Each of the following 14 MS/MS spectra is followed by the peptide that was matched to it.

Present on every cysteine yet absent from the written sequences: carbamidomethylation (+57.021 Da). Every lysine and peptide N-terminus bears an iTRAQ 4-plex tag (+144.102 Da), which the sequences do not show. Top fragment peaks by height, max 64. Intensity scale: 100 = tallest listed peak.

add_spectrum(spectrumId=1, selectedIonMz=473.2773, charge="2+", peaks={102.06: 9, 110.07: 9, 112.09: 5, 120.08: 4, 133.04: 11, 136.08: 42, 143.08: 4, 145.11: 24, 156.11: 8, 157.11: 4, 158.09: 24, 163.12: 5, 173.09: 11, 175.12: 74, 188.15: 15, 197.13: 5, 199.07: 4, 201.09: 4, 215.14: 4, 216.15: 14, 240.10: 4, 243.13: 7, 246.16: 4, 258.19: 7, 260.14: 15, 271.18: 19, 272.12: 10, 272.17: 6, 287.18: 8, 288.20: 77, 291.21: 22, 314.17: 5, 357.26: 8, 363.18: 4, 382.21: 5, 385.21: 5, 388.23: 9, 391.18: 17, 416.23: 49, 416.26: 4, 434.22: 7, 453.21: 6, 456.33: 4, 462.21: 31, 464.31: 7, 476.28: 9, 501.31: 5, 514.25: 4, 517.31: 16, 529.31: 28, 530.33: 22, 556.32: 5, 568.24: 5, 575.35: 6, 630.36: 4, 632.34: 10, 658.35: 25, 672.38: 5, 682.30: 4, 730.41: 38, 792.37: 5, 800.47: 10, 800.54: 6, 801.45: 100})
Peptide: AAELELR
Confidence: 95%
Labelled peaks: 102.06 imm. E, 112.09 imm. R-NH3, 145.11 tag ion, 157.11 y1-H2O, 158.09 y1-NH3, 173.09 int. AE-CO, 175.12 y1, 188.15 a1, 201.09 int. AE, 215.14 int. EL-CO, 216.15 b1, 243.13 int. EL, 271.18 y2-NH3, 287.18 b2, 288.20 y2, 314.17 int. AEL, 388.23 a3, 416.23 b3, 501.31 a4, 529.31 b4, 530.33 y4, 630.36 a5, 658.35 b5, 730.41 y6

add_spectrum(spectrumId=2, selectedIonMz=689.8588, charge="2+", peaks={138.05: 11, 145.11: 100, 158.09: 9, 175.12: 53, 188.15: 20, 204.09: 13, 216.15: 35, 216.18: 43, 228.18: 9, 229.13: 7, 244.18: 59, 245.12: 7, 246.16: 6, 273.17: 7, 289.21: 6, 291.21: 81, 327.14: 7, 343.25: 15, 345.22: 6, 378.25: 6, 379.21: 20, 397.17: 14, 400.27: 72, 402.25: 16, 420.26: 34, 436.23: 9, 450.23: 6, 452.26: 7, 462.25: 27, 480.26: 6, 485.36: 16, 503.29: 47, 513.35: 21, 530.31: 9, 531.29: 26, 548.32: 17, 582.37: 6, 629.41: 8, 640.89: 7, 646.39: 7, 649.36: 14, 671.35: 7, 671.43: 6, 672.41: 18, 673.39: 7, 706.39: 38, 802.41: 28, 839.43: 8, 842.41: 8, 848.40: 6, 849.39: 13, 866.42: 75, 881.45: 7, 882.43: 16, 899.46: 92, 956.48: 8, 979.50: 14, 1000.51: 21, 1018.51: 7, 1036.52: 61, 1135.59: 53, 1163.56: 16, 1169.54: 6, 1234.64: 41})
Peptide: AYTPPSDLQSR
Confidence: 99%
Labelled peaks: 145.11 tag ion, 158.09 y1-NH3, 175.12 y1, 188.15 a1, 216.15 b1, 245.12 y2-NH3, 379.21 b2, 397.17 int. PPSD, 450.23 y8++, 452.26 a3, 462.25 b3-H2O, 480.26 b3, 503.29 y4, 802.41 y7, 881.45 y8-H2O, 882.43 y8-NH3, 899.46 y8, 1000.51 y9, 1163.56 y10

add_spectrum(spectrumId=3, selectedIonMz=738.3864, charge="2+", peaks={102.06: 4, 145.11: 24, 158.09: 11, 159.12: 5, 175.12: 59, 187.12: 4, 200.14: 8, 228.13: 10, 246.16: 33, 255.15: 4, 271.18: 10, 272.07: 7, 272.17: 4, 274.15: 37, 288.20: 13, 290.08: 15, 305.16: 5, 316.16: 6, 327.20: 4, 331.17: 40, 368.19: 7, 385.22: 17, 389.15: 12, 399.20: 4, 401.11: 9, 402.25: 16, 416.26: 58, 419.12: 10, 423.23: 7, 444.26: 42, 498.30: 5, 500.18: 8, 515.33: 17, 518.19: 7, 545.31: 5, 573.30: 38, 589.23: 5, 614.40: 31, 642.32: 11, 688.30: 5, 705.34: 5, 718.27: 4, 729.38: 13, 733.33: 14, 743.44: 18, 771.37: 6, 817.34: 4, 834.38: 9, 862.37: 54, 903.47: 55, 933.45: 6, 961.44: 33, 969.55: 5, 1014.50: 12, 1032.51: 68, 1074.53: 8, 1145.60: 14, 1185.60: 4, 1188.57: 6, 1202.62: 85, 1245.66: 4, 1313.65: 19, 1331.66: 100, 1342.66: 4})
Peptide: EGIECEVINLR
Confidence: 99%
Labelled peaks: 102.06 imm. E, 145.11 tag ion, 158.09 y1-NH3, 175.12 y1, 200.14 int. IN-CO, 228.13 int. IN, 246.16 a1, 271.18 y2-NH3, 272.07 int. EC-H2O, 274.15 b1, 288.20 y2, 290.08 int. EC, 327.20 int. VIN, 331.17 b2, 385.22 y3-NH3, 389.15 int. CEV, 401.11 int. ECE-H2O, 402.25 y3, 416.26 a3, 419.12 int. ECE, 444.26 b3, 498.30 y4-NH3, 515.33 y4, 518.19 int. ECEV, 545.31 a4, 573.30 b4, 614.40 y5, 705.34 a5, 729.38 parent-H2O++, 733.33 b5, 743.44 y6, 834.38 a6, 862.37 b6, 903.47 y7, 933.45 a7, 961.44 b7, 1014.50 y8-H2O, 1032.51 y8, 1074.53 b8, 1145.60 y9, 1185.60 y10-NH3, 1188.57 b9, 1202.62 y10

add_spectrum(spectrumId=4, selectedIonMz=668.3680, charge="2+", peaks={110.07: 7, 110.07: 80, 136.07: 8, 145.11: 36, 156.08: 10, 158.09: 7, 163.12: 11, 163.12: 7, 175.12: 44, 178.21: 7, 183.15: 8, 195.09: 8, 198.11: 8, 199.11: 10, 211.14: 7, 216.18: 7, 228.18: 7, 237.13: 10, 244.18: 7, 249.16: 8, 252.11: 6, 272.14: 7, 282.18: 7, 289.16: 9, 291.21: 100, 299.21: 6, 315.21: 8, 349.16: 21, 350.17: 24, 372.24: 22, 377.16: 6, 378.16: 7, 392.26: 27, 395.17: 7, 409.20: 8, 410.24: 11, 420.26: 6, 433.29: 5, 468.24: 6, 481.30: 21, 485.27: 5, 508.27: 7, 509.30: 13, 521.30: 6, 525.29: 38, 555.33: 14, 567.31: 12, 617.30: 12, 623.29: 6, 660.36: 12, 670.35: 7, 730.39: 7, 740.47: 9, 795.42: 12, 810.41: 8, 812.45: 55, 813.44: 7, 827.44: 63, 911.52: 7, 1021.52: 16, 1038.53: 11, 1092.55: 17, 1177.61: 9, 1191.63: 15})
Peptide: VAGHPLAQNER
Confidence: 98%
Labelled peaks: 110.07 imm. H, 145.11 tag ion, 158.09 y1-NH3, 175.12 y1, 216.18 a1, 244.18 b1, 282.18 int. PLA, 315.21 b2, 372.24 b3, 410.24 int. PLAQ, 481.30 a4, 509.30 b4, 617.30 y5, 730.39 y6, 810.41 y7-NH3, 827.44 y7, 1021.52 y9, 1092.55 y10

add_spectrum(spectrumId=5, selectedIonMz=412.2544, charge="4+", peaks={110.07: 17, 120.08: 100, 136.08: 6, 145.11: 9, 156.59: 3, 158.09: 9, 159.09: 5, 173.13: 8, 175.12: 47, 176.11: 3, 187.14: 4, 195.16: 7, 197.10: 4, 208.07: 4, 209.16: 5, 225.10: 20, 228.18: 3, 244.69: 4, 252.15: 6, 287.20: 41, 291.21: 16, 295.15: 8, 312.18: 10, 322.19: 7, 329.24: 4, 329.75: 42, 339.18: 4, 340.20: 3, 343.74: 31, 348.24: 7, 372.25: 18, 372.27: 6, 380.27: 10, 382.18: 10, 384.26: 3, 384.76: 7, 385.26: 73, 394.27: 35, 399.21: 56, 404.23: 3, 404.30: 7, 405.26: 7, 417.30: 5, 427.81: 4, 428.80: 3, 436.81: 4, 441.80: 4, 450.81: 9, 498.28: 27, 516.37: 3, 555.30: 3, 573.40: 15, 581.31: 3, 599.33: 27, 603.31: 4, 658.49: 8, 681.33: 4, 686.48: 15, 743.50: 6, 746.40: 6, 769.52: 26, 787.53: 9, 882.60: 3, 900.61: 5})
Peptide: KVGITLFTVSHR
Confidence: 99%
Labelled peaks: 110.07 imm. H, 120.08 imm. F, 145.11 tag ion, 156.59 y2++, 158.09 y1-NH3, 175.12 y1, 197.10 int. SH-CO, 209.16 b1++, 225.10 int. SH, 287.20 b3++, 295.15 y2-NH3, 312.18 y2, 343.74 b4++, 382.18 y3-NH3, 385.26 b5-H2O++, 394.27 b5++, 399.21 y3, 417.30 b1, 441.80 b6-H2O++, 450.81 b6++, 498.28 y4, 516.37 b2, 573.40 b3, 581.31 y5-H2O, 599.33 y5, 658.49 a4, 686.48 b4, 746.40 y6, 769.52 b5-H2O, 787.53 b5, 882.60 b6-H2O, 900.61 b6

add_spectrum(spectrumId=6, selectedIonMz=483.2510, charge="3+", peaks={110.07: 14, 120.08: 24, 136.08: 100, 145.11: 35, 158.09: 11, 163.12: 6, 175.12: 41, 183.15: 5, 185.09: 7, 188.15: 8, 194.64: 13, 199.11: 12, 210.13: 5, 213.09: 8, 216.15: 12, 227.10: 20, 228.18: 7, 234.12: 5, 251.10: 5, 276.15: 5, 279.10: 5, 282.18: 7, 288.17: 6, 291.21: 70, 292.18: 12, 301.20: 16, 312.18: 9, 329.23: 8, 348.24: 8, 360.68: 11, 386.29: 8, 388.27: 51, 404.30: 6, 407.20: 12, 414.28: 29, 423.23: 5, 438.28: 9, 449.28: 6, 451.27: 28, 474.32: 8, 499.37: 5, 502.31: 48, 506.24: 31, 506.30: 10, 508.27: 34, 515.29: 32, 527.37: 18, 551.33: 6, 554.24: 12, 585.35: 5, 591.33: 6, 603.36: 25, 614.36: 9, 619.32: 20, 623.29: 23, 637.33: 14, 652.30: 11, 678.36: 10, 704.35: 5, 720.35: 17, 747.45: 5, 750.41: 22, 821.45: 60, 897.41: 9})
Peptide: MTELYDYPK
Confidence: 98%
Labelled peaks: 136.08 imm. Y, 145.11 tag ion, 194.64 y2++, 276.15 b1, 291.21 y1, 388.27 y2, 506.24 b3, 551.33 y3, 591.33 a4, 619.32 b4, 897.41 b6

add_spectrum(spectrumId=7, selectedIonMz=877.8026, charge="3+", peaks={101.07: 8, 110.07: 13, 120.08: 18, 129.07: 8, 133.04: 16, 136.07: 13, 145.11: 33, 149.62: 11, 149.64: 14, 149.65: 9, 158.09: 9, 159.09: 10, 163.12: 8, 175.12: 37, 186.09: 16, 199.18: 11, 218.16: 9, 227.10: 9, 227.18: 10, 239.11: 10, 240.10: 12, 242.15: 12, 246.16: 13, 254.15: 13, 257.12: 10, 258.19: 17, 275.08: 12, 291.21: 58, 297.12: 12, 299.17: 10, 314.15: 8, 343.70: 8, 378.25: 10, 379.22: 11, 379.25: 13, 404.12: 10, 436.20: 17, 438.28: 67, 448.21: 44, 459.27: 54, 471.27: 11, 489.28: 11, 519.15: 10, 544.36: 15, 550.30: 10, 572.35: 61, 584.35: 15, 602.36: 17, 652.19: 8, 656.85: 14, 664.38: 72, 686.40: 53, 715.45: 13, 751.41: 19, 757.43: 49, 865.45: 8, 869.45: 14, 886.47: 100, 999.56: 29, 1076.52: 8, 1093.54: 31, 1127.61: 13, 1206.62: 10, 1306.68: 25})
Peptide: ISNINAEIQQGLLGGNNSPEFK
Confidence: 99%
Labelled peaks: 101.07 imm. Q, 120.08 imm. F, 145.11 tag ion, 158.09 int. NA-CO, 186.09 int. NA, 199.18 int. LL-CO, 227.10 int. PE, 227.18 int. LL, 242.15 int. IQ, 257.12 int. QQ, 258.19 b1, 291.21 y1, 299.17 int. INA, 314.15 int. QQG, 438.28 y2, 459.27 b3, 544.36 a4, 550.30 y3-NH3, 572.35 b4, 664.38 y4, 686.40 b5, 751.41 y5, 757.43 b6, 865.45 y6, 869.45 b7-NH3, 886.47 b7, 999.56 b8, 1076.52 y9-NH3, 1093.54 y9, 1127.61 b9, 1206.62 y10

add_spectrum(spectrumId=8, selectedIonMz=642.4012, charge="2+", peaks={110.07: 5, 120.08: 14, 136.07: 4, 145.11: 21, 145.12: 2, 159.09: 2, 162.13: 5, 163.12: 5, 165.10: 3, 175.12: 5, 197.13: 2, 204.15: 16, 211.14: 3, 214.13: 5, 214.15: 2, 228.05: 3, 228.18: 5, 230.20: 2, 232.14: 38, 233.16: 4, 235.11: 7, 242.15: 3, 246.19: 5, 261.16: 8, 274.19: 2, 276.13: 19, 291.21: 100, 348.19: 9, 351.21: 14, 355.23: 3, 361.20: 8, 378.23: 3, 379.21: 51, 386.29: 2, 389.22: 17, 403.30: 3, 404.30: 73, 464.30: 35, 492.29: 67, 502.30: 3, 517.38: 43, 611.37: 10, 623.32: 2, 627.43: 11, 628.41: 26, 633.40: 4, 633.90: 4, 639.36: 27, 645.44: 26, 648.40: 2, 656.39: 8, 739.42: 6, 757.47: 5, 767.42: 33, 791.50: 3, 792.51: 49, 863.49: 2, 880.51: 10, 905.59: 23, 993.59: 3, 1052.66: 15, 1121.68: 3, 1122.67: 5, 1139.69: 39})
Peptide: SFLFQLLK
Confidence: 99%
Labelled peaks: 120.08 imm. F, 145.11 tag ion, 204.15 a1, 214.15 int. QL-CO, 232.14 b1, 233.16 int. FL-CO, 242.15 int. QL, 261.16 int. FL, 274.19 y1-NH3, 276.13 int. FQ, 291.21 y1, 351.21 a2, 355.23 int. QLL, 361.20 b2-H2O, 379.21 b2, 386.29 y2-H2O, 389.22 int. LFQ, 404.30 y2, 464.30 a3, 492.29 b3, 502.30 int. LFQL, 517.38 y3, 611.37 a4, 627.43 y4-H2O, 628.41 y4-NH3, 633.40 parent-H2O++, 633.90 parent-H2O++ 13C, 639.36 b4, 645.44 y4, 739.42 a5, 767.42 b5, 792.51 y5, 863.49 b6-NH3, 880.51 b6, 905.59 y6, 993.59 b7, 1052.66 y7

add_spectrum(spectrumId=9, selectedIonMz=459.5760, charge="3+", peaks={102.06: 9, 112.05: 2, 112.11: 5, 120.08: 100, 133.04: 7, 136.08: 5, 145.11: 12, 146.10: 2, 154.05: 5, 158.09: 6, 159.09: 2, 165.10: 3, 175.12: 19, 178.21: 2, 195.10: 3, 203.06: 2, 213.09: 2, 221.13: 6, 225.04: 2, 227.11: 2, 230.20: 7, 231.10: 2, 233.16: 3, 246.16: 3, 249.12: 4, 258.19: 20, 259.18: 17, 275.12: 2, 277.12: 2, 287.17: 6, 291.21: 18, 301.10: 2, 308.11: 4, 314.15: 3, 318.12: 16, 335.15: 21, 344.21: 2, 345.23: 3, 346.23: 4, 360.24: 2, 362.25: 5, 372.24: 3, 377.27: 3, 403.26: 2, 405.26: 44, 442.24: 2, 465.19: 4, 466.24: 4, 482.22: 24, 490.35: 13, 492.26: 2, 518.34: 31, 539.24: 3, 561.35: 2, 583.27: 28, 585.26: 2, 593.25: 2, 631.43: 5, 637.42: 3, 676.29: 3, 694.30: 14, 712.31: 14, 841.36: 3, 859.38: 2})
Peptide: LFIFETFCR
Confidence: 99%
Labelled peaks: 102.06 imm. E, 120.08 imm. F, 133.04 imm. C(cam), 145.11 tag ion, 158.09 y1-NH3, 175.12 y1, 213.09 int. ET-H2O, 221.13 int. TF-CO, 230.20 a1, 231.10 int. ET, 249.12 int. TF, 258.19 b1, 277.12 int. FE, 308.11 int. FC, 318.12 y2-NH3, 335.15 y2, 377.27 a2, 405.26 b2, 465.19 y3-NH3, 482.22 y3, 490.35 a3, 518.34 b3, 583.27 y4, 694.30 y5-H2O, 712.31 y5, 841.36 y6-H2O, 859.38 y6

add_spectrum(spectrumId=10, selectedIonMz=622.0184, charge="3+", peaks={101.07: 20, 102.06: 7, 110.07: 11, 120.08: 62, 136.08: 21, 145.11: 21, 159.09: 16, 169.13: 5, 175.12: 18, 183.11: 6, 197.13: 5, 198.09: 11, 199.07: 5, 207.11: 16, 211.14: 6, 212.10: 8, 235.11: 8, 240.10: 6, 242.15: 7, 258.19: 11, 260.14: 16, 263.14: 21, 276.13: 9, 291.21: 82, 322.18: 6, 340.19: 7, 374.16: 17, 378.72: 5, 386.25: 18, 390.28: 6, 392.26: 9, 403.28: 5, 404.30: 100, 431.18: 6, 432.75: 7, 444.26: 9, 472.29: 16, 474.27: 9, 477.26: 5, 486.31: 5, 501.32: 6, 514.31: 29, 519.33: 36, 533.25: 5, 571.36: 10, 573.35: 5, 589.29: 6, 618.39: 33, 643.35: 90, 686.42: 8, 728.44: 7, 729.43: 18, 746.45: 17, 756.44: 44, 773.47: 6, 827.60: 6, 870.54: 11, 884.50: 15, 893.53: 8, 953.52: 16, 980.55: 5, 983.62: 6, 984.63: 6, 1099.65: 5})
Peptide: IQQELQSFQVDLK
Confidence: 99%
Labelled peaks: 101.07 imm. Q, 102.06 imm. E, 120.08 imm. F, 145.11 tag ion, 207.11 int. SF-CO, 235.11 int. SF, 242.15 int. LQ, 258.19 b1, 276.13 int. FQ, 291.21 y1, 386.25 b2, 404.30 y2, 501.32 y3-H2O, 514.31 b3, 519.33 y3, 618.39 y4, 643.35 b4, 728.44 y5-H2O, 729.43 y5-NH3, 746.45 y5, 756.44 b5, 884.50 b6, 953.52 b7-H2O, 980.55 y7

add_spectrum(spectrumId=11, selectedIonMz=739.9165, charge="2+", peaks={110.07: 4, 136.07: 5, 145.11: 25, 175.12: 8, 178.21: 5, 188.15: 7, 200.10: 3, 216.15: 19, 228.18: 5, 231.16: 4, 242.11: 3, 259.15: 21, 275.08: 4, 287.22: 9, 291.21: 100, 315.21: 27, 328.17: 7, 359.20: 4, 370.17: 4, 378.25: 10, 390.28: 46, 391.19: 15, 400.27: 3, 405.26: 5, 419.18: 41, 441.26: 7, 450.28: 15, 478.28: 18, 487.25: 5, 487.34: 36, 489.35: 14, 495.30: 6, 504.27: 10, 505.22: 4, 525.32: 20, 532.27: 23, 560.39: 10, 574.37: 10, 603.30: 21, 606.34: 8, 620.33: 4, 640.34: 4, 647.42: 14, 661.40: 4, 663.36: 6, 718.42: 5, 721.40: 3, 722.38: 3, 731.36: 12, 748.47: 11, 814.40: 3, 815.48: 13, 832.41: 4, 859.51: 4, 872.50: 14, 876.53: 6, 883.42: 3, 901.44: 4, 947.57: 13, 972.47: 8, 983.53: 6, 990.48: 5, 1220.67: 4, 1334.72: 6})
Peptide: NCIAQTSAVVK
Confidence: 99%
Labelled peaks: 145.11 tag ion, 200.10 int. AQ, 231.16 a1, 259.15 b1, 291.21 y1, 390.28 y2, 391.19 a2, 419.18 b2, 489.35 y3, 504.27 a3, 532.27 b3, 560.39 y4, 603.30 b4, 647.42 y5, 731.36 b5, 748.47 y6, 814.40 b6-H2O, 832.41 b6, 859.51 y7-NH3, 876.53 y7, 901.44 b7-H2O, 947.57 y8, 972.47 b8-H2O, 990.48 b8, 1220.67 y10

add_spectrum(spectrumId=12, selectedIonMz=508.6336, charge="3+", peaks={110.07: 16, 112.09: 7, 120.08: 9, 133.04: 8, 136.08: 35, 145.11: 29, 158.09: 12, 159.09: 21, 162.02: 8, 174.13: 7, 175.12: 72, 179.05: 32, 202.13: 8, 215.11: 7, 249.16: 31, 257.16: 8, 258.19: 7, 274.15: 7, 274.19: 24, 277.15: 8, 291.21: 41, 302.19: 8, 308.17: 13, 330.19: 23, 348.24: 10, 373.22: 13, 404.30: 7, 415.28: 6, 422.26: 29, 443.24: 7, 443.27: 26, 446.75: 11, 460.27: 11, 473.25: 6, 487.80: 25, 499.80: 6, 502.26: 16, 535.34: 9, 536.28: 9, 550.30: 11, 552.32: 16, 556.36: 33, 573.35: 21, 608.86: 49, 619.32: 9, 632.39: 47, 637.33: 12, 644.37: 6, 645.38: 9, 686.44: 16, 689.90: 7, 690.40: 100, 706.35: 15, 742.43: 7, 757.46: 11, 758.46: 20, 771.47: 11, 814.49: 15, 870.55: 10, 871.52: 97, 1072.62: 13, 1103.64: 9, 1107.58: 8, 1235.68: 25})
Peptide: YLESVRPLMK
Confidence: 99%
Labelled peaks: 112.09 imm. R-NH3, 136.08 imm. Y, 145.11 tag ion, 274.19 y1-NH3, 291.21 y1, 308.17 b1, 422.26 y2, 446.75 b6++, 487.80 y7++, 535.34 y3, 550.30 b3, 552.32 y8++, 608.86 y9++, 619.32 b4-H2O, 632.39 y4, 637.33 b4, 771.47 y5-NH3, 1103.64 y8

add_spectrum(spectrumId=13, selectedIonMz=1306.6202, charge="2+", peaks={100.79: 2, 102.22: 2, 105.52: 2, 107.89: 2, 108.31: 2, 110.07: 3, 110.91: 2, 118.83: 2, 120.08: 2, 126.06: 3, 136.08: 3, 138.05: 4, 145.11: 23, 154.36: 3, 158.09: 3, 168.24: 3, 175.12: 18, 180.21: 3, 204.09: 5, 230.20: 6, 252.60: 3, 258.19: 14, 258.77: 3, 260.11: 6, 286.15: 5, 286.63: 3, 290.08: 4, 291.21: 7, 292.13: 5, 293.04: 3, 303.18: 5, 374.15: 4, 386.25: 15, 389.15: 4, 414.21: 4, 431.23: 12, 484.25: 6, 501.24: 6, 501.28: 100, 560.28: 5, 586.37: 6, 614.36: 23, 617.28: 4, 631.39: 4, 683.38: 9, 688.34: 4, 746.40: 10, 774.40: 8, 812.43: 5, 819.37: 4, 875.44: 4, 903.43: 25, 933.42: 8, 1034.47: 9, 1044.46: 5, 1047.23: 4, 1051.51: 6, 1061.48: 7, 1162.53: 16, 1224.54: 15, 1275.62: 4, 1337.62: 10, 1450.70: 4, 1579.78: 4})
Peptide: LQDLCEMQLLYQNMQEQQR
Confidence: 99%
Labelled peaks: 136.08 imm. Y, 145.11 tag ion, 158.09 y1-NH3, 175.12 y1, 230.20 a1, 258.19 b1, 260.11 int. MQ, 286.15 y2-NH3, 290.08 int. CE, 292.13 int. YQ, 303.18 y2, 374.15 int. QNM, 386.25 b2, 389.15 int. DLC, 414.21 y3-NH3, 431.23 y3, 484.25 b3-NH3, 501.28 b3, 560.28 y4, 586.37 a4, 614.36 b4, 688.34 y5, 746.40 a5, 774.40 b5, 819.37 y6, 875.44 a6, 903.43 b6, 933.42 y7, 1034.47 b7, 1044.46 y8-NH3, 1061.48 y8, 1162.53 b8, 1224.54 y9, 1275.62 b9, 1337.62 y10, 1450.70 y11

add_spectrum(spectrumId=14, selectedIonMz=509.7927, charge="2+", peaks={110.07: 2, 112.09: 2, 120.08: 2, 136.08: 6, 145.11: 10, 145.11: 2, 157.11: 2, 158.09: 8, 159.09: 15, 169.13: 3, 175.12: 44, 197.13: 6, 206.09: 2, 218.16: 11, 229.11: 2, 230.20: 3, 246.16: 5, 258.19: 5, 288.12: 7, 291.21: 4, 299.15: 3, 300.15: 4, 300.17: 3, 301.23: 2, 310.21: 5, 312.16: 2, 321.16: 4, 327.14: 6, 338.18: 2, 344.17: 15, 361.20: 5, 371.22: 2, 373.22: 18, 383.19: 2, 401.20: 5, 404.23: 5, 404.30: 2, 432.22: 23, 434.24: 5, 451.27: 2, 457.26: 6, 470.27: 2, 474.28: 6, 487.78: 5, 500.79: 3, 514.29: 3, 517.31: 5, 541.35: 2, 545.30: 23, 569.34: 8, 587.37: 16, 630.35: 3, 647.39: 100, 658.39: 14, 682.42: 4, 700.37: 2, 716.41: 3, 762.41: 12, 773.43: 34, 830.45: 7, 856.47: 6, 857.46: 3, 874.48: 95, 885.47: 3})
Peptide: TGEILWR
Confidence: 99%
Labelled peaks: 112.09 imm. R-NH3, 145.11 tag ion, 157.11 y1-H2O, 158.09 y1-NH3, 159.09 imm. W, 175.12 y1, 218.16 a1, 246.16 b1, 300.15 int. GEI, 344.17 y2-NH3, 361.20 y2, 404.23 a3, 432.22 b3, 457.26 y3-NH3, 474.28 y3, 500.79 parent-H2O++, 517.31 a4, 545.30 b4, 587.37 y4, 658.39 b5, 716.41 y5, 773.43 y6

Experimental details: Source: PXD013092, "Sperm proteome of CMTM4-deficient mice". The biological material was derived from Mus musculus. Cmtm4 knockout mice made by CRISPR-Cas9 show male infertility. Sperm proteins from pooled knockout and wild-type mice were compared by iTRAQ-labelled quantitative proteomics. Experimental condition: material: sperm; itraq mix: Cmtm4 knockout and wild type. The proteins had been digested by trypsin. Recorded on Q Exactive.